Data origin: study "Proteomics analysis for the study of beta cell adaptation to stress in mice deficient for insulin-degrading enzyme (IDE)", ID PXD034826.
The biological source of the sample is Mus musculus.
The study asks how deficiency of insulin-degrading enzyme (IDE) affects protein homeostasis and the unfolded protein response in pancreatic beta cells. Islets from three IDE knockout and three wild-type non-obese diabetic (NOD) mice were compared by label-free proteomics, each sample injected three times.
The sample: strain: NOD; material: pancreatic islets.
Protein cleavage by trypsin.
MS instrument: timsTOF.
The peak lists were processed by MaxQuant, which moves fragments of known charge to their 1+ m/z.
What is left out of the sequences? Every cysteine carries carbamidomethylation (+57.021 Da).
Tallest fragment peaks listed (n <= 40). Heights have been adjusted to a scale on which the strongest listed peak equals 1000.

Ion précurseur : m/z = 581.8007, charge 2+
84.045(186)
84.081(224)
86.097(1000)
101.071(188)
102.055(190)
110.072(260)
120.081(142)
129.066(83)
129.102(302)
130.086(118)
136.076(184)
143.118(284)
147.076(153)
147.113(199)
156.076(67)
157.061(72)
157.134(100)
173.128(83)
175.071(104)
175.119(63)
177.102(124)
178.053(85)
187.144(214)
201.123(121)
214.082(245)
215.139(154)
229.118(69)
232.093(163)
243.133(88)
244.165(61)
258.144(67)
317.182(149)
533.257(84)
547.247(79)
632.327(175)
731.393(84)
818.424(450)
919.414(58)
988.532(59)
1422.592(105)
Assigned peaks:
| m/z | ion |
|---|---|
| 147.113 | y1 |
| 533.257 | y4 |
| 632.327 | y5 |
| 731.393 | y6 |
| 818.424 | y7 |
| 988.532 | y9 |
| 175.071 | b2 |
| 232.093 | b3 |
| 129.102 | y1-H2O |
| 130.086 | y1-NH3 |
| 258.144 | y2-H2O |
| 157.061 | b2-H2O |
| 214.082 | b3-H2O |
| 147.076 | a2 |
| 173.128 | int IS-CO |
| 201.123 | int IS |
| 229.118 | int VE |
| 84.045 | imm E-H2O |
| 84.081 | imm K-NH3 |
| 86.097 | imm L/I |
| 101.071 | imm Q |
| 102.055 | imm E |
Assignment: SSGISVVEQEK
P(correct): 0.99
Precursor mass error: -0.8 ppm; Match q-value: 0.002; Source protein: Gamma-enolase (Eno2, P17183); Location: 79-89